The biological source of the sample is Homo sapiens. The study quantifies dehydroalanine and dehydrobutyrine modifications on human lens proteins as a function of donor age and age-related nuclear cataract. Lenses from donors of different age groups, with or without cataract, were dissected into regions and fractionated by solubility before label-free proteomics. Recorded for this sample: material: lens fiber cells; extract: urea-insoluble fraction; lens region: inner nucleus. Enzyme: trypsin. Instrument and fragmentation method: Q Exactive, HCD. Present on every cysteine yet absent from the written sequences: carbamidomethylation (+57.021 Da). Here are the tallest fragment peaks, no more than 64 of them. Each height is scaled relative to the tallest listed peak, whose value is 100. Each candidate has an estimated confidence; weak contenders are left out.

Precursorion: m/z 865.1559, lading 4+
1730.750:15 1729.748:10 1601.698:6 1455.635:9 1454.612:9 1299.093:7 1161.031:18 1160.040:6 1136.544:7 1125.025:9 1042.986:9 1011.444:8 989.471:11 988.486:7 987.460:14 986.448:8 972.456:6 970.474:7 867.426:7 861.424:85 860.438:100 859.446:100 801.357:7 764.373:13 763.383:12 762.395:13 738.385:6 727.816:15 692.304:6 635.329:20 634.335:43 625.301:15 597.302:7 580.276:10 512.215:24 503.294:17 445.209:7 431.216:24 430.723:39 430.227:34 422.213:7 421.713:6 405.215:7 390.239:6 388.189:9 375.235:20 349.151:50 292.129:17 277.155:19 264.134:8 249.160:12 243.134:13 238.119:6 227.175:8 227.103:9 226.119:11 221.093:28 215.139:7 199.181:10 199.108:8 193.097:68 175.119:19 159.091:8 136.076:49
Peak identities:
175.119 y1 +R
375.235 y3 +SL
503.294 y4 +Q
634.335 y5 +M
762.395 y6 +Q
859.446 y7 +P
430.227 y7 2+
221.093 b2 +GY
349.151 b3 +Q
512.215 b4 +Y
625.301 b5 +L
738.385 b6 +L
867.426 b7 +E
421.713 y7-NH3 2+
970.474 y8-NH3
193.097 a2
597.302 a5
199.108 int. EP-CO
199.181 int. LL-CO
215.139 int. LE-CO
226.119 int. QP
227.103 int. EP
227.175 int. LL
243.134 int. LE
249.160 int. YL-CO
264.134 int. YQ-CO
277.155 int. YL
292.129 int. YQ
390.239 int. YLL
405.215 int. QYL
136.076 Imm-Y
159.091 Imm-W
422.213 y7-NH3 2+ M+1
Interpretation: GYQYLLEPGDFRHW[Trp->Kynurenin]NEWGAFQPQMQSLR (15%); or GYQYLLEPGDFRHWNEW[Trp->Kynurenin]GAFQPQMQSLR (15%)